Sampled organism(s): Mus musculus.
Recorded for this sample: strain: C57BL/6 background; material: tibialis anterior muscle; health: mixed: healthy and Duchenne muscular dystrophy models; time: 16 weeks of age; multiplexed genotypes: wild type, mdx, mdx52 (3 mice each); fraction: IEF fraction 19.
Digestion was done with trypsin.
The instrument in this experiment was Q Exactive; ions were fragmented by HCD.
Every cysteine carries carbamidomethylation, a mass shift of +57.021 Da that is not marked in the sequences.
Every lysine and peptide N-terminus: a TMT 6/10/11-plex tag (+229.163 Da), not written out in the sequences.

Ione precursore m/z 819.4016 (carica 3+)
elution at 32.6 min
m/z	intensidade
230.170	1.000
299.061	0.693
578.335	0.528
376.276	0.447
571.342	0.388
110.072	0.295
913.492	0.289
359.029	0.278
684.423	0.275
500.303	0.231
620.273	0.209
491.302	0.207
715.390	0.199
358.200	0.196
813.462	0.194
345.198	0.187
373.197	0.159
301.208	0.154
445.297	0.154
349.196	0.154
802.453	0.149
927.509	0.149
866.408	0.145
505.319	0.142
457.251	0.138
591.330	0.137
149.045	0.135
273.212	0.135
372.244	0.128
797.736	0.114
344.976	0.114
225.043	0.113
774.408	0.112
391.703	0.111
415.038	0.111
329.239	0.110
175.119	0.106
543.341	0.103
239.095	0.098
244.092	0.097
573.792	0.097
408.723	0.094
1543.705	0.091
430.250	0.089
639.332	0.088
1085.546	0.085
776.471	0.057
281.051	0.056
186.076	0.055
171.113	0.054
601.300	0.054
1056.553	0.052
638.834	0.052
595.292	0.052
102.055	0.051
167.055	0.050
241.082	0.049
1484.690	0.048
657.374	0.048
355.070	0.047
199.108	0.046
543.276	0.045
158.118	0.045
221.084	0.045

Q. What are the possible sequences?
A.
1. AAQALEGGEEADGDPTHSKD 99%

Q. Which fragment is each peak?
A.
| m/z | ion |
|---|---|
| 491.302 | y2 +KD |
| 578.335 | y3 +S |
| 715.390 | y4 +H |
| 358.200 | y4++ |
| 408.723 | y5++ +T |
| 913.492 | y6 +P |
| 457.251 | y6++ |
| 1085.546 | y8 +GD |
| 543.276 | y8++ |
| 301.208 | b1 +A |
| 372.244 | b2 +A |
| 500.303 | b3 +Q |
| 571.342 | b4 +A |
| 684.423 | b5 +L |
| 813.462 | b6 +E |
| 927.509 | b8 +GG |
| 1056.553 | b9 +E |
| 1543.705 | b14 |
| 349.196 | y4-H2O++ |
| 273.212 | a1 |
| 543.341 | a4 |
| 244.092 | internal-EGG |
| 102.055 | imm. E |
| 110.072 | imm. H |
| 230.170 | whole tag |